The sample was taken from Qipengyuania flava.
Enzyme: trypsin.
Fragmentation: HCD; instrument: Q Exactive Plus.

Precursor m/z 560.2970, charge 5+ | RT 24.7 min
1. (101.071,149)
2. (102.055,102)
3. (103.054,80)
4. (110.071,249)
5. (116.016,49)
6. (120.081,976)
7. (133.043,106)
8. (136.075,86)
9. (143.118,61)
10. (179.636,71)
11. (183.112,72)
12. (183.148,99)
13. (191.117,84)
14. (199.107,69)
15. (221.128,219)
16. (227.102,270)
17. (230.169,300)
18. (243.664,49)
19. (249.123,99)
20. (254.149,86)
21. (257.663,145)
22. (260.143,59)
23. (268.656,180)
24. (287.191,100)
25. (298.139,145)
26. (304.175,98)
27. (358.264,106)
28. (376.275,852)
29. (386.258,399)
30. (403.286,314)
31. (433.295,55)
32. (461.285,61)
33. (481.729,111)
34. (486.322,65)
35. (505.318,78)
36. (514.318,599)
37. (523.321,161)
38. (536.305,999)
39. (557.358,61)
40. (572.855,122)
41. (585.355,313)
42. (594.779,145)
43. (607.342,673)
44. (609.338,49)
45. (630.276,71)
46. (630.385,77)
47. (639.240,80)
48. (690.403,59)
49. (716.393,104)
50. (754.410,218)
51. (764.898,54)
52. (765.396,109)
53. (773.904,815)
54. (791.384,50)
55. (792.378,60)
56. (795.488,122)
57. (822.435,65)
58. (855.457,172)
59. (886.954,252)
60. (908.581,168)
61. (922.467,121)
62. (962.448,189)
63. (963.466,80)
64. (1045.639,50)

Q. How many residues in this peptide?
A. Residues: 22.

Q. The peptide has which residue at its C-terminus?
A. Lysine, K.

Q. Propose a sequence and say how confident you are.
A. [+229.1629]-GVQAPILHVN[+0.9840]GDDPEAVTFAC[+57.0215]K[+229.1629] - 95%

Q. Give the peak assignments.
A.
Imm-Q: 101.071
Imm-E: 102.055
Imm-H: 110.071
Imm-F: 120.081
Imm-C(cam): 133.043
internal PE-CO: 199.107
internal TF-CO: 221.128
internal PE: 227.102
intact tag: 230.169
internal TF: 249.123
y2-NH3++: 260.143
y2++: 268.656
b1: 287.191
internal PEA: 298.139
y3++: 304.175
a2: 358.264
y1: 376.275
b2: 386.258
internal PILH: 461.285
a3: 486.322
b3: 514.318
b8++: 523.321
y2: 536.305
a4: 557.358
b9++: 572.855
b4: 585.355
y3: 607.342
b12++: 716.393
y4: 754.410
b13-H2O++: 764.898
b13-NH3++: 765.396
b13++: 773.904
b6: 795.488
b14++: 822.435
y5: 855.457
b15++: 886.954
b7: 908.581
b16++: 922.467
b8: 1045.639

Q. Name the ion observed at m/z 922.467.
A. The peak at m/z 922.467 belongs to b16++, i.e. the first 16 residues (GVQAPILHVNGDDPEA), charge 2+.

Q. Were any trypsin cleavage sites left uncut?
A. No, none.

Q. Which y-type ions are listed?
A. y1, y2, y3, y4 and y5.

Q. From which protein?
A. 2-oxoglutarate dehydrogenase E1 component (sucA, A0A3T1CK55), residues 404 to 425 (other genes whose proteins hold it: 1).